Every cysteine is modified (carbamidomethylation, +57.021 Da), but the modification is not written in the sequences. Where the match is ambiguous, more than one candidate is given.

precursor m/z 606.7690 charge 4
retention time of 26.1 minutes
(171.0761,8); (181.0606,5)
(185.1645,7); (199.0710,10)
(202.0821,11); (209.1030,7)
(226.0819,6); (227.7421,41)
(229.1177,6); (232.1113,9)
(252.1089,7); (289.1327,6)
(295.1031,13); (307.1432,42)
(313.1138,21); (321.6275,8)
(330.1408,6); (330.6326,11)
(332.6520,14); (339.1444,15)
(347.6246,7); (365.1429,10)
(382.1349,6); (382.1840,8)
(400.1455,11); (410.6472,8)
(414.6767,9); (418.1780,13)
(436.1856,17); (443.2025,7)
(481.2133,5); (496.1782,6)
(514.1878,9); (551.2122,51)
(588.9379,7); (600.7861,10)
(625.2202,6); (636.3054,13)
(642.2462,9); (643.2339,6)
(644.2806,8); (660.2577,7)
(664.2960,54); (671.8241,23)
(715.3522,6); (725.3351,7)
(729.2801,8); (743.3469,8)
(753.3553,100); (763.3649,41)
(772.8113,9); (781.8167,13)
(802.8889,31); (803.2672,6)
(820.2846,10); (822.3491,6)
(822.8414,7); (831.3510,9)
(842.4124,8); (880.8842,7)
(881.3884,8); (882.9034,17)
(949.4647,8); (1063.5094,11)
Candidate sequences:
  ESNSNQCVYAAHNSVVIDECK (very strong)
Mods: only the fixed ones; Elemental formula: C98H154N30O38S2; Share of listed intensity explained: 74%; Bonds covered: 14 of 20; Observed mass: 2423.047 Da; Stretches of unproven order: E1-Q6, C20-K21
Marked peaks:
- 199.0710: b2-H2O
- 202.0821: internal-SN
- 209.1030: internal-AH
- 229.1177: internal-ID
- 252.1089: internal-HN
- 289.1327: y2-H2O
- 307.1432: y2
- 313.1138: b3-H2O
- 330.1408: internal-SNQ
- 332.6520: y5^2
- 382.1840: y6^2
- 400.1455: b4-H2O
- 418.1780: y3-H2O
- 436.1856: y3
- 443.2025: internal-YAAH
- 514.1878: b5-H2O
- 551.2122: y4
- 588.9379: y15^3
- 600.7861: y10^2
- 636.3054: y11^2
- 642.2462: b6-H2O
- 643.2339: b6-NH3
- 660.2577: b6
- 664.2960: y5
- 671.8241: y12^2
- 753.3553: y13^2
- 763.3649: y6
- 772.8113: b14-H2O^2
- 781.8167: b14^2
- 802.8889: y14^2
- 803.2672: b7-NH3
- 820.2846: b7
- 822.3491: b15-H2O^2
- 822.8414: b15-NH3^2
- 831.3510: b15^2
- 880.8842: b16^2
- 881.3884: b16^2 M+1
- 882.9034: y15^2
- 949.4647: y8
- 1063.5094: y9

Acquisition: Protein digestion was performed with trypsin. Fragmentation = HCD.